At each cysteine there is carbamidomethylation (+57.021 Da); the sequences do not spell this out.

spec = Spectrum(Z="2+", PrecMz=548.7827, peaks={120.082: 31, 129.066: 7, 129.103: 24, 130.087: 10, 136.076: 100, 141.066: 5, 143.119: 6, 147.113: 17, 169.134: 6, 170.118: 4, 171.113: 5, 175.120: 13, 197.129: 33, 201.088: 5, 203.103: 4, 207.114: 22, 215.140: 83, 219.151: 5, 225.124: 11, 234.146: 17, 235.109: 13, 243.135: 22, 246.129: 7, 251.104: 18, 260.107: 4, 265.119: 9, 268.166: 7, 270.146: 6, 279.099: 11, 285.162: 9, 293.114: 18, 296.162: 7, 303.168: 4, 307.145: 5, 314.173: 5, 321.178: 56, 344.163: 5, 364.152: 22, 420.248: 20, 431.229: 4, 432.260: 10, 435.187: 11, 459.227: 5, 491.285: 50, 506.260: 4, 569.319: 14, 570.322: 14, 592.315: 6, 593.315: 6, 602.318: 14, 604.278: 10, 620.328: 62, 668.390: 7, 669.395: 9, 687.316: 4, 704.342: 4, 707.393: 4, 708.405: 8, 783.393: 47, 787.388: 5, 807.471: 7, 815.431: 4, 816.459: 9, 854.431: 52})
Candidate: ELAYEAVSSK
Est. probability: 0.99
PTMs: none
Precursor error: +5.5 ppm
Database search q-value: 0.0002
Peaks accounted for:
147.113: y1
234.146: y2
321.178: y3
420.248: y4
491.285: y5
620.328: y6
783.393: y7
854.431: y8
243.135: b2
314.173: b3
129.103: y1-H2O
130.087: y1-NH3
303.168: y3-H2O
602.318: y6-H2O
225.124: b2-H2O
296.162: b3-H2O
459.227: b4-H2O
215.140: a2
143.119: internal AV-CO
171.113: internal AV
201.088: internal EA
207.114: internal AY-CO
235.109: internal AY
265.119: internal YE-CO
293.114: internal YE
364.152: internal AYE
435.187: internal AYEA
136.076: imm. Y

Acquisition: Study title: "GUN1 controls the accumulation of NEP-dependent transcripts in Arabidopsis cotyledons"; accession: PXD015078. organism=Arabidopsis thaliana. Experimental condition: strain: Col-0; genotype: wild type; material: seedlings (cotyledons); treatment: none (no lincomycin); time: 6 days after sowing; extract: soluble protein fraction. Proteolytic enzyme: trypsin. MS/MS acquired on Q Exactive.